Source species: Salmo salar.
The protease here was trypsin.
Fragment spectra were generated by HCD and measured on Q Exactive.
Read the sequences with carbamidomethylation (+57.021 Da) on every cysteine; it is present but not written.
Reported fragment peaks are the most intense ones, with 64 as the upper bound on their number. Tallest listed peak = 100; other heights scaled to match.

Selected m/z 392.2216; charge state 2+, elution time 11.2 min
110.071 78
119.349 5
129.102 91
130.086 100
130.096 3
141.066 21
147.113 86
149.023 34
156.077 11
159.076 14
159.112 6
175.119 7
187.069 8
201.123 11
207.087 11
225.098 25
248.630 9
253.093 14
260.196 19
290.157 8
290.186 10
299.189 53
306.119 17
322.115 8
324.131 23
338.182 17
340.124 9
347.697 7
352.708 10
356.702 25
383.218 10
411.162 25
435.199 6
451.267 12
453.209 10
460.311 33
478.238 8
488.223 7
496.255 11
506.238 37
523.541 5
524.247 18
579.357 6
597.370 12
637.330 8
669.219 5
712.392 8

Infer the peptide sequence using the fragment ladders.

The precursor is at m/z 392.2216, its charge is 2+, and its neutral mass is 782.429 Da.

y series, reading in from the C-terminus, initial value water plus a proton (19.018):
y1 147.113: +128.095 = K
y2 260.196: +113.083 = L/I
y4 460.311: +200.115 = a gap that fits L/I + S, or T + V (order open)
y5 597.370: +137.059 = H
y6 712.392: +115.022 = D
The gap from the last y ion to the whole peptide (MH+) is 71.04, which corresponds to A

Series: b; read from: N-terminus; start: a proton (1.007):
b 187.069: +186.062 = a gap that fits W, or A + D, or E + G (order open)
b 324.131: +137.062 = H
b 411.162: +87.031 = S
b 524.247: +113.085 = L/I
b 637.330: +113.083 = L/I
From the last b ion up to MH+ less water: 128.10 = K

Record: peptide ADHSLLK, matched; mass 782.429 Da, calculated. Telling L from I takes more than these masses.

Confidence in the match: 99%
Annotated peaks: imm H = 110.071, y1-18 = 129.102, y1-17 = 130.086, y1 = 147.113, a2 = 159.076, b2 = 187.069, int SL = 201.123, int HS-18 = 207.087, int HS = 225.098, int DH = 253.093, y2 = 260.196, y5-18^2+ = 290.186, y5^2+ = 299.189, b3-18 = 306.119, int DHS-18 = 322.115, b3 = 324.131, int HSL = 338.182, int DHS = 340.124, y6-18^2+ = 347.697, y6^2+ = 356.702, precursor-18^2+ = 383.218, b4 = 411.162, int HSLL = 451.267, int DHSL = 453.209, y4 = 460.311, b5-18 = 506.238, b5 = 524.247, y5-18 = 579.357, y5 = 597.370, b6 = 637.330, y6 = 712.392